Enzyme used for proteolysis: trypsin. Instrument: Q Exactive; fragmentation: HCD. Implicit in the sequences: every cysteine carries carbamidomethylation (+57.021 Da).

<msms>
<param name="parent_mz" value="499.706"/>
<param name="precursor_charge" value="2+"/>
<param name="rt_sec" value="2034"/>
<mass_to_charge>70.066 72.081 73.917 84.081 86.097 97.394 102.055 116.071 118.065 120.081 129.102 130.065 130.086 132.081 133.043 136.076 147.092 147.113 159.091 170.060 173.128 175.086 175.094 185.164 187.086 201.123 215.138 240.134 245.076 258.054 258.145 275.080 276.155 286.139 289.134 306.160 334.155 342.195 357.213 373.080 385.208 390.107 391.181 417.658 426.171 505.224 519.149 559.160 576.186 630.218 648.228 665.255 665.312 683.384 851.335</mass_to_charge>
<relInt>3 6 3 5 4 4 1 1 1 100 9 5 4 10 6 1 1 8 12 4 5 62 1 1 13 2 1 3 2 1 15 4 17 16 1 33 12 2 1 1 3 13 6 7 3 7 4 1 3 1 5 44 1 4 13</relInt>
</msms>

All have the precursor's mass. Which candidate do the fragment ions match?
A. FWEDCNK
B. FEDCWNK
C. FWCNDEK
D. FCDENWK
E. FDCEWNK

C fits best. Matched b and y fragment ions: 5 for A, 3 for B, 8 for C, 3 for D and 3 for E.

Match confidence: 99%
Annotated peaks: 84.081 [imm K-NH3] | 102.055 [imm E] | 120.081 [imm F] | 129.102 [y1-H2O] | 130.086 [y1-NH3] | 133.043 [imm C(cam)] | 147.113 [y1] | 159.091 [imm W] | 245.076 [int. DE] | 258.145 [y2-H2O] | 275.080 [int. CN] | 276.155 [y2] | 306.160 [a2] | 334.155 [b2] | 390.107 [int. CND] | 391.181 [y3] | 417.658 [y6-NH3++] | 426.171 [y6++] | 505.224 [y4] | 519.149 [int. CNDE] | 576.186 [int. WCND] | 648.228 [y5-NH3] | 665.255 [y5] | 851.335 [y6]